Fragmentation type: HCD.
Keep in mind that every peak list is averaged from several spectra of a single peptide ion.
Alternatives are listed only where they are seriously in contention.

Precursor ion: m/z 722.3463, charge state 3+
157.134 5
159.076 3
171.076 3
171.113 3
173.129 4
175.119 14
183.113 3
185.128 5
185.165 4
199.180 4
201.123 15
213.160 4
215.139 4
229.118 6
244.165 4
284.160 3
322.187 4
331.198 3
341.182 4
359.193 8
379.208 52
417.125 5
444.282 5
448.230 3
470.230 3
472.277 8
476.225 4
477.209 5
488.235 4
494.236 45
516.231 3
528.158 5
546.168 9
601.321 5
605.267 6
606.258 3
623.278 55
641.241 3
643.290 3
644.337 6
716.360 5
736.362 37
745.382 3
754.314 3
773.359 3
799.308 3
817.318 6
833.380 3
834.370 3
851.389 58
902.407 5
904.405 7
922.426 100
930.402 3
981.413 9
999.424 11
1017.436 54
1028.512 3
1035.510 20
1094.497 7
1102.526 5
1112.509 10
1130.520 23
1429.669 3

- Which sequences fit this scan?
  ISTGIEDGEDLIADLEN[Deamidated]GFR (99%)

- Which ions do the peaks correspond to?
  - int IA-CO, 157.134
- int TG, 159.076
- int GI, 171.113
- a2, 173.129
- y1, 175.119
- b2-H2O, 183.113
- int IA, 185.128
- b2, 201.123
- int DL, 229.118
- b3-H2O, 284.160
- y2, 322.187
- a4, 331.198
- b4-H2O, 341.182
- b4, 359.193
- y3, 379.208
- int DGED, 417.125
- a5, 444.282
- b5, 472.277
- y4-H2O, 476.225
- y4-NH3, 477.209
- y4, 494.236
- b6, 601.321
- y5-H2O, 605.267
- y5, 623.278
- y6, 736.362
- y7-H2O, 833.380
- y7-NH3, 834.370
- y7, 851.389
- b9, 902.407
- y8, 922.426
- b10-H2O, 999.424
- b10, 1017.436
- y9, 1035.510
- a11, 1102.526
- b11-H2O, 1112.509
- b11, 1130.520
- b14, 1429.669

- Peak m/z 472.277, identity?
  m/z 472.277 is assigned as b5, that is, the first 5 residues (ISTGI), charge 1+.

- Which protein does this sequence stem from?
  Cystathionine gamma-synthase (metB, P00935), residues 362 to 381.

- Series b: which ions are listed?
  b2, b4, b5, b6, b9, b10, b11 and b14.